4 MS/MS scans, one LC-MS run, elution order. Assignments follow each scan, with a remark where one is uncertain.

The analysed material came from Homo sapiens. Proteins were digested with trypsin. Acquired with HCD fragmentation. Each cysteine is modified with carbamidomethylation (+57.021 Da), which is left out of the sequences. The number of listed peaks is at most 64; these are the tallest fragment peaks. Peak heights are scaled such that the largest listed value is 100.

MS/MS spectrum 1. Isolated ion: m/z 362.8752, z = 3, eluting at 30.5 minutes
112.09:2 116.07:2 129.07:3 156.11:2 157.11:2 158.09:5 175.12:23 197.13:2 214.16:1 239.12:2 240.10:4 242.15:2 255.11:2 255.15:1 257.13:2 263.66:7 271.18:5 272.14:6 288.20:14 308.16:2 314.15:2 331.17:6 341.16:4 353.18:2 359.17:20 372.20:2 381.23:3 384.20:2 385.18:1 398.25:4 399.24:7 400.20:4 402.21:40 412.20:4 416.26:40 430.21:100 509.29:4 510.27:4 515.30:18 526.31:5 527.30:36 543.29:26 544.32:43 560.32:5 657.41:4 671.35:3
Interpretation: RDSALQQLR
ID confidence: high
Elemental formula: C44H79N17O15 | Explained intensity: 89% | Taxon: Homo sapiens | Stretches of unproven order: R1-D2
Fragment assignments:
imm R-NH3 112.09
y1-H2O 157.11
y1-NH3 158.09
y1 175.12
internal LQ-CO 214.16
internal LQ 242.15
b2-NH3 255.11
internal QQ 257.13
y2-NH3 271.18
b2 272.14
y2 288.20
a3 331.17
b3-H2O 341.16
b3 359.17
y3-H2O 398.25
y3-NH3 399.24
a4 402.21
b4-H2O 412.20
y3 416.26
b4 430.21
a5 515.30
y4-H2O 526.31
y4-NH3 527.30
b5 543.29
y4 544.32
y5 657.41
b6 671.35

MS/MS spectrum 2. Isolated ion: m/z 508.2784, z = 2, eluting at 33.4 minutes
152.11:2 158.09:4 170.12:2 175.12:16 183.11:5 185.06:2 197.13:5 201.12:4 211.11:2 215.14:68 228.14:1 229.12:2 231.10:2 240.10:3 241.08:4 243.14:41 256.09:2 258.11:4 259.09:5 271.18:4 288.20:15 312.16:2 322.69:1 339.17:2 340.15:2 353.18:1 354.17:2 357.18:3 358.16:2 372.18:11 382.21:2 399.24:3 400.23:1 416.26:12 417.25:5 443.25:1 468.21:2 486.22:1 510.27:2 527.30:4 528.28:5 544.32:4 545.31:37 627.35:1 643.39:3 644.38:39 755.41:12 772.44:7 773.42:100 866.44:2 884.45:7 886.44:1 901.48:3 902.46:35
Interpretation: LEEVQQ(+0.98)LR
ID confidence: low
Could also be: LEEVQ(+0.98)QLR (low)
Taxon: Homo sapiens
Fragment assignments, assuming the first:
y1-NH3 158.09
y1 175.12
internal EV-CO 201.12
internal EV-H2O 211.11
a2 215.14
internal VQ 228.14
internal EV 229.12
internal EE-CO 231.10
internal EE-H2O 241.08
b2 243.14
internal QQ(+0.98) 258.11
internal EE 259.09
y2-NH3 271.18
y2 288.20
y5²⁺ 322.69
internal EVQ-H2O 339.17
internal EEV-H2O 340.15
b3-H2O 354.17
internal EVQ 357.18
internal EEV 358.16
b3 372.18
y3-H2O 399.24
y3 417.25
internal EEVQ 486.22
y4-H2O 527.30
y4-NH3 528.28
y4 545.31
y5-NH3 627.35
y5 644.38
y6-H2O 755.41
y6 773.42
y7-H2O 884.45
y7 902.46

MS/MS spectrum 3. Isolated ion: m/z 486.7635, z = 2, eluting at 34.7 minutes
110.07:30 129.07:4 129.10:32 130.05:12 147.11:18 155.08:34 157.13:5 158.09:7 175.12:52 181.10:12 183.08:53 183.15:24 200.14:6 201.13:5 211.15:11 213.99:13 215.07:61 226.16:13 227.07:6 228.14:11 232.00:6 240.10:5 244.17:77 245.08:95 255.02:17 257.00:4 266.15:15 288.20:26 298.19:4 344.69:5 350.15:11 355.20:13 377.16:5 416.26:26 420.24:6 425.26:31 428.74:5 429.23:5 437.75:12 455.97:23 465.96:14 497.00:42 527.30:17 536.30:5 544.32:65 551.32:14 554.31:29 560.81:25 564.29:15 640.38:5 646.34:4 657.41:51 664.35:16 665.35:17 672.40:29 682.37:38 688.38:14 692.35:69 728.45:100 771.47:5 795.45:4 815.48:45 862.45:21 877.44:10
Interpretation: (+42.01)-DSALQQLR
ID confidence: high
Elemental formula: C40H69N13O15 | Explained intensity: 35% | Taxon: Homo sapiens | Stretches of unproven order: none
Fragment assignments:
a1 130.05
y1-NH3 158.09
y1 175.12
b2-H2O 227.07
b2 245.08
y2 288.20
y3 416.26
y4-NH3 527.30
y4 544.32
y5-NH3 640.38
y5 657.41
y6 728.45
y7 815.48

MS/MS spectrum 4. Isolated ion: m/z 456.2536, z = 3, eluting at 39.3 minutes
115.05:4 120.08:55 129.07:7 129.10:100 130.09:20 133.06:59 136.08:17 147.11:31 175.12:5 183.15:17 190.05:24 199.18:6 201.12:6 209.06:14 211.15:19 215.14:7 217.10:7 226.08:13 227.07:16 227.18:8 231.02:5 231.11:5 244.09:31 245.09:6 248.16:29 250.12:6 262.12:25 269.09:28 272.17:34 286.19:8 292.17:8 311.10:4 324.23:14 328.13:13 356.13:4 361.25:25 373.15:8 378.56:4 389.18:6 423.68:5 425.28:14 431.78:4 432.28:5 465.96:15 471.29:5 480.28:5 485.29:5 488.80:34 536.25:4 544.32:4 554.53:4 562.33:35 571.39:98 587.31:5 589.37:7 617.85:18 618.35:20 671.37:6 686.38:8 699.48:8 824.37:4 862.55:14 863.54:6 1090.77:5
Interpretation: DQFNYKPILTK
ID confidence: high
Elemental formula: C64H99N15O18 | Explained intensity: 67% | Taxon: Homo sapiens | Stretches of unproven order: D1-Q2, P7-I8
Fragment assignments:
imm F 120.08
y1-H2O 129.10
y1-NH3 130.09
imm Y 136.08
y1 147.11
internal PI-CO 183.15
internal IL-CO 199.18
internal PI 211.15
internal LT 215.14
b2-H2O 226.08
b2-NH3 227.07
internal IL 227.18
b2 244.09
y2 248.16
internal FN 262.12
y5²⁺ 286.19
internal YK 292.17
internal PIL 324.23
y3 361.25
b3-H2O 373.15
y7²⁺ 431.78
y8-NH3²⁺ 480.28
y8²⁺ 488.80
y9²⁺ 562.33
y5 571.39
y10-NH3²⁺ 617.85
y10-NH3²⁺ 13C 618.35
y6 699.48
y7 862.55